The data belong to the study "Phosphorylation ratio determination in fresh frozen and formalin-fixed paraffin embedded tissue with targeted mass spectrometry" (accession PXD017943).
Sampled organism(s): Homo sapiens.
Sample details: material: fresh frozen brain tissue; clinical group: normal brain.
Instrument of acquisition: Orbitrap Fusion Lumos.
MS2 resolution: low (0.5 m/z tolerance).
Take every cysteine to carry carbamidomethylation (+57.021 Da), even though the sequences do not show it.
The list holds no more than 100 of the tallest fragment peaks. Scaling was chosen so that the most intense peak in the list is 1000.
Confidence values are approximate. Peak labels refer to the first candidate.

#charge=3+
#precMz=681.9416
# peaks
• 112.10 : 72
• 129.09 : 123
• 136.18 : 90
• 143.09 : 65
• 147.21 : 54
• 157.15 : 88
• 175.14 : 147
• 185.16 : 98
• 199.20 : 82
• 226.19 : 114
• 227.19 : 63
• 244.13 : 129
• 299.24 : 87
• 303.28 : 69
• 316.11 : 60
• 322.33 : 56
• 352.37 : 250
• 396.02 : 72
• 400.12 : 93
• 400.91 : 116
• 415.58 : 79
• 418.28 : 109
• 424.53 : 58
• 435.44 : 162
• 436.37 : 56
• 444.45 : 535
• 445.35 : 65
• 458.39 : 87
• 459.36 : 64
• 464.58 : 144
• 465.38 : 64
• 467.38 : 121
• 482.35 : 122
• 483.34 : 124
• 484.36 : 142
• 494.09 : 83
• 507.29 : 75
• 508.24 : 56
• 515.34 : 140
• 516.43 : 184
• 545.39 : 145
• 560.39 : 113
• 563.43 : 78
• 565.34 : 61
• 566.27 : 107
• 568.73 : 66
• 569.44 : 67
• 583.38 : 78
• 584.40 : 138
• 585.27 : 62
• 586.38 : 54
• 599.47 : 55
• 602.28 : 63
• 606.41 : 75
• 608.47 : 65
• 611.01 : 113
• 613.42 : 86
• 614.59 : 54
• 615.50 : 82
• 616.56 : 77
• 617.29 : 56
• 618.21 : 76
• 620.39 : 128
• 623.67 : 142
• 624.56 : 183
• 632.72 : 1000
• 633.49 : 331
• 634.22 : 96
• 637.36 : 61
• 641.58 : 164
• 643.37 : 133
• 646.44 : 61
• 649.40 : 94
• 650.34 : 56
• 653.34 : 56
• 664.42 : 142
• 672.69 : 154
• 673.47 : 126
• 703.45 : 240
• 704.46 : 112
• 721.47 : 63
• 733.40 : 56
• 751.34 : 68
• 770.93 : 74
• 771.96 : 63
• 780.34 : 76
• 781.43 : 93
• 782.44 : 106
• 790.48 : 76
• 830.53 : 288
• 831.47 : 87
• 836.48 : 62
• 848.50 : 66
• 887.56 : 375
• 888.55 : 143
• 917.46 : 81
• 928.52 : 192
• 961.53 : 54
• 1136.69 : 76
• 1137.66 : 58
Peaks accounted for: [(147.21, "y1 +K"), (303.28, "y2 +R"), (418.28, "y3 +D"), (606.41, "y5 +TS"), (703.45, "y6 +P"), (352.37, "y6²⁺"), (790.48, "y7 +S"), (887.56, "y8 +P"), (444.45, "y8²⁺"), (632.72, "y11²⁺ +S(+79.97)PI"), (484.36, "b4"), (613.42, "b5 +E"), (780.34, "b6 +S(+79.97)"), (129.09, "y1-H2O"), (515.34, "b5-H3PO4"), (721.47, "b13-H3PO4²⁺"), (649.40, "p-H3PO4³⁺"), (704.46, "y6 iso1")]
Best hit: T(+79.97)SSKES(+79.97)S(+79.97)PIPSPTSDRK - unlikely or T(+79.97)S(+79.97)SKESS(+79.97)PIPSPTSDRK - unlikely or TS(+79.97)S(+79.97)KESS(+79.97)PIPSPTSDRK - unlikely or TS(+79.97)SKES(+79.97)S(+79.97)PIPSPTSDRK - unlikely
Observed mass: 2042.803 Da